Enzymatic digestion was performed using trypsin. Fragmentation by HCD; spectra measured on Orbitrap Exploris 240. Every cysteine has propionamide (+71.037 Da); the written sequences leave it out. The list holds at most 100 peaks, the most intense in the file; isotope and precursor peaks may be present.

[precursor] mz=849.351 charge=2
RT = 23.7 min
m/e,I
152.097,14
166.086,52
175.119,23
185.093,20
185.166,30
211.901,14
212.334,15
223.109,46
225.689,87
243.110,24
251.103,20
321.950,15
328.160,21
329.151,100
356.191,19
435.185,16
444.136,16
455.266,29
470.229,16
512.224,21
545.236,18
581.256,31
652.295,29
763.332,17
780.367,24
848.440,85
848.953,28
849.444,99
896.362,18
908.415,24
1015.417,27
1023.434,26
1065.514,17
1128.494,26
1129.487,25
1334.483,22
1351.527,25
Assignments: 166.086 = y1; 223.109 = a2; 251.103 = b2; 328.160 = int(QAQ); 329.151 = y2; 435.185 = b4-H2O; 581.256 = b5; 652.295 = b6; 763.332 = b7-NH3; 908.415 = b8; 1023.434 = b9; 1351.527 = b13-H2O
Candidates:
#1 YSTTQAQQDSDGSYF | 99%
Mods: none
Formula: C72H100N18O30
Calculated monoisotopic mass: 1696.6853 Da
Explained intensity: 36%
Precursor neutral mass: 1696.687 Da